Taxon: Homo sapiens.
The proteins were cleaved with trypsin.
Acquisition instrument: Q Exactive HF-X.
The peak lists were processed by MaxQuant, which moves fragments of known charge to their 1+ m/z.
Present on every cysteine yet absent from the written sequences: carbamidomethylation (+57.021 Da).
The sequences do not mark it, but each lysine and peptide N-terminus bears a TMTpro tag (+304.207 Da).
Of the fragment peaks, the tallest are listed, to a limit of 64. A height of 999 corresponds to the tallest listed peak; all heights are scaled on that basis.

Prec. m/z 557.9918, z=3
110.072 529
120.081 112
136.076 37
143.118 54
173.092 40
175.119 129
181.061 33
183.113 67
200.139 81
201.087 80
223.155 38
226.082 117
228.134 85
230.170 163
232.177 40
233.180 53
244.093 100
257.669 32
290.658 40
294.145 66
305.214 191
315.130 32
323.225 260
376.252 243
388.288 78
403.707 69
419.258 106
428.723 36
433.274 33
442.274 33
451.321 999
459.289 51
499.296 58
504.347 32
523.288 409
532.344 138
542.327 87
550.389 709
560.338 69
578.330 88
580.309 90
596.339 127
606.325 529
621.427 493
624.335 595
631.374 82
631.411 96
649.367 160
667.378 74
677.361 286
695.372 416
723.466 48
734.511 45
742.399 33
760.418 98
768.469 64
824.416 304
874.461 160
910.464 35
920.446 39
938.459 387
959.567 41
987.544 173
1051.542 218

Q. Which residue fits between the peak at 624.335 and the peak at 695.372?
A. A residue mass of 71.037, that of alanine (A), matches the observed gap of 71.037.

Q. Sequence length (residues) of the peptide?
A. It contains 10 residues.

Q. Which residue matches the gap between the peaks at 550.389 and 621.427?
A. For a gap of 71.038, the match is alanine (A), with residue mass 71.037.

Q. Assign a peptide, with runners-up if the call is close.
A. AM[Oxidation]TAENLAVK
Estimated confidence: 99%

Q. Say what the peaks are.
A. 173.09 [internal TA], 200.14 [internal NL-CO], 201.09 [internal AE], 226.08 [internal EN-H2O], 228.13 [internal NL], 244.09 [internal EN], 305.21 [intact tag], 315.13 [internal AEN], 376.25 [b1+], 451.32 [y1+], 459.29 [b2-CH4SO+], 523.29 [b2+], 550.39 [y2+], 560.34 [b3-CH4SO+], 596.34 [a3+], 606.33 [b3-H2O+], 621.43 [y3+], 624.34 [b3+], 631.37 [b4-CH4SO+], 667.38 [a4+], 677.36 [b4-H2O+], 695.37 [b4+], 734.51 [y4+], 760.42 [b5-CH4SO+], 824.42 [b5+], 874.46 [b6-CH4SO+], 910.46 [a6+], 920.45 [b6-H2O+], 938.46 [b6+], 987.54 [b7-CH4SO+], 1051.54 [b7+]

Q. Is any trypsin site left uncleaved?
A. Zero.

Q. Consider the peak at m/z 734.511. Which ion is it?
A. mz=734.511; ion=y4+; description=the last 4 residues (LAVK), charge 1+

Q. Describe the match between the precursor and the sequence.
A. Theoretical m/z = 557.9914, thus error = +0.8 ppm.

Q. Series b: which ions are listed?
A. b1, b2, b3, b4, b5, b6 and b7.